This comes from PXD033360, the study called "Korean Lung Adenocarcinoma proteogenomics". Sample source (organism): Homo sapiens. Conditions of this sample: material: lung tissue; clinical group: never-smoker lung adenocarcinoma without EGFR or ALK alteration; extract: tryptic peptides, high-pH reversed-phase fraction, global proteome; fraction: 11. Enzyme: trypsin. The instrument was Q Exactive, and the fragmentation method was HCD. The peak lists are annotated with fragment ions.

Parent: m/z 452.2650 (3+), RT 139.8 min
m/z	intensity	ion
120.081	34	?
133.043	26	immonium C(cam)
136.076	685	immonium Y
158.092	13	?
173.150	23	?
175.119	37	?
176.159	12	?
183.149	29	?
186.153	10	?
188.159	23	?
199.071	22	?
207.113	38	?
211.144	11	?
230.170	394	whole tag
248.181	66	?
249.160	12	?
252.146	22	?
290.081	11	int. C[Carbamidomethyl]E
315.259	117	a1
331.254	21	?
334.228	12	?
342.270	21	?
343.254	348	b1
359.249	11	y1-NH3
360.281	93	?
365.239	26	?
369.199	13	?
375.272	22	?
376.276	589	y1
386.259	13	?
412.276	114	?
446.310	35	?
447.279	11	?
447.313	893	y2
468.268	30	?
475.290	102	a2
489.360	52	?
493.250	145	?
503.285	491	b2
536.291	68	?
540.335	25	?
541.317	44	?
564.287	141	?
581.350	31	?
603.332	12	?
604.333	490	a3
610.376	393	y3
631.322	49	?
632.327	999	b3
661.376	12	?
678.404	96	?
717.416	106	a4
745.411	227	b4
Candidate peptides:
1. [TMT6plex]-IC[Carbamidomethyl]ELYAK[TMT6plex]	0.75
2. [TMT6plex]-LC[Carbamidomethyl]ELYAK[TMT6plex]	0.25
Observed mass: 1353.773 Da